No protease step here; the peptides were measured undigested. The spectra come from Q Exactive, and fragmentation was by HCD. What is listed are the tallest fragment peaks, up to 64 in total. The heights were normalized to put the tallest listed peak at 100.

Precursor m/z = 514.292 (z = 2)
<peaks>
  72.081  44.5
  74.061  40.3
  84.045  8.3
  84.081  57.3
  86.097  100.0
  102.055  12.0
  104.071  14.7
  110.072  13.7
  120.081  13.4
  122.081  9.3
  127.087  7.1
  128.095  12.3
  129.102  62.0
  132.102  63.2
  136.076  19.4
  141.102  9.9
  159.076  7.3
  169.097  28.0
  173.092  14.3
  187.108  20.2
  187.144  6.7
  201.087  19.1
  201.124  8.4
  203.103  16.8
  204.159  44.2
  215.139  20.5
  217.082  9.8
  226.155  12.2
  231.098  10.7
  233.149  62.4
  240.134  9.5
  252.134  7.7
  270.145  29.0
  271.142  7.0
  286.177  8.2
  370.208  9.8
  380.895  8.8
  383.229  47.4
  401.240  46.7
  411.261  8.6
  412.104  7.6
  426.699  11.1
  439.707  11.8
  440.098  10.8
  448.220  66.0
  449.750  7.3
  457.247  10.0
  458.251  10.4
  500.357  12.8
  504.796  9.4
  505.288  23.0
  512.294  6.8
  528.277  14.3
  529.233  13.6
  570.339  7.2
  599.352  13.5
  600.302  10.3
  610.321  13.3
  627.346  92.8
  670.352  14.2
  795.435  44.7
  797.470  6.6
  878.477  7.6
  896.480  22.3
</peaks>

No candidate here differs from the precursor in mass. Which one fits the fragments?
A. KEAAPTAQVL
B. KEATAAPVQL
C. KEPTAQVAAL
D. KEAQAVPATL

D, which is KEAQAVPATL.

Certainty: 99%
Ion assignments: [(72.08, "imm V"), (74.06, "imm T"), (84.05, "imm E-H2O"), (84.08, "imm K-NH3"), (86.10, "imm L/I"), (102.06, "imm E"), (132.10, "y1"), (141.10, "internal PA-CO"), (169.10, "internal PA"), (173.09, "internal AT"), (201.09, "internal EA"), (215.14, "y2-H2O"), (233.15, "y2"), (240.13, "b2-H2O"), (252.13, "internal PAT-H2O"), (270.15, "internal PAT"), (271.14, "internal AQA"), (286.18, "y3-H2O"), (370.21, "internal AQAV"), (383.23, "y4-H2O"), (401.24, "y4"), (505.29, "p-H2O++"), (528.28, "b5"), (599.35, "a6"), (610.32, "b6-NH3"), (627.35, "b6"), (795.44, "b8"), (878.48, "b9-H2O"), (896.48, "b9")]